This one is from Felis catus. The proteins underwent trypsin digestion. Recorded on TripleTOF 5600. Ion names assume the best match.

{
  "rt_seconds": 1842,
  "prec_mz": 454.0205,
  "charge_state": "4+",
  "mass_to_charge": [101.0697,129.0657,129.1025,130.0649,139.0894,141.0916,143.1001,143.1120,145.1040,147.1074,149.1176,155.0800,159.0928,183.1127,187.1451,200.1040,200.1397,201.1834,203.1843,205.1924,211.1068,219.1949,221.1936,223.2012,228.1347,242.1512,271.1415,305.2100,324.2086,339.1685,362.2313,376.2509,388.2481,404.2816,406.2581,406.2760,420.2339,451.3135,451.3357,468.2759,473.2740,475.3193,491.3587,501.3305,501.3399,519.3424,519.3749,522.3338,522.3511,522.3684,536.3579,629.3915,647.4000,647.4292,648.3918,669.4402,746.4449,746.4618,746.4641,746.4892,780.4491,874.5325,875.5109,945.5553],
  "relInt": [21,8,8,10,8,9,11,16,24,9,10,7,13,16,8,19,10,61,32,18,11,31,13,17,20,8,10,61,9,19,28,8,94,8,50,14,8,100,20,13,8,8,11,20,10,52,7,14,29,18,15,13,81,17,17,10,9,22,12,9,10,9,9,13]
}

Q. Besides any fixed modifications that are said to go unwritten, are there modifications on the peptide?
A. Yes. On the peptide: an iTRAQ 8-plex tag on the N-terminus and an iTRAQ 8-plex tag on K11.

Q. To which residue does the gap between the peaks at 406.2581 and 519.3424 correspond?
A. The peaks are 113.0843 apart, matching leucine or isoleucine (L/I) with residue mass 113.0841.

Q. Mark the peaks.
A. 451.3135 y1+ +K(+304.21); 522.3511 y2+ +A; 406.2581 b1+ +(+304.21)-T; 519.3424 b2+ +L; 647.4000 b3+ +Q; 746.4641 b4+ +V; 874.5325 b5+ +Q; 945.5553 b6+ +A; 780.4491 y4-NH3+; 501.3305 b2-H2O+; 629.3915 b3-H2O+; 101.0697 imm(Q); 305.2100 tag ion

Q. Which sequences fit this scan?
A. (+304.21)-TLQVQAAQFAK(+304.21)
Posterior probability: 99%

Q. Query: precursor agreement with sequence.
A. Since the calculated m/z is 454.0252, the error works out to -10.5 ppm.

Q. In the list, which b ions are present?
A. b1, b2, b3, b4, b5 and b6.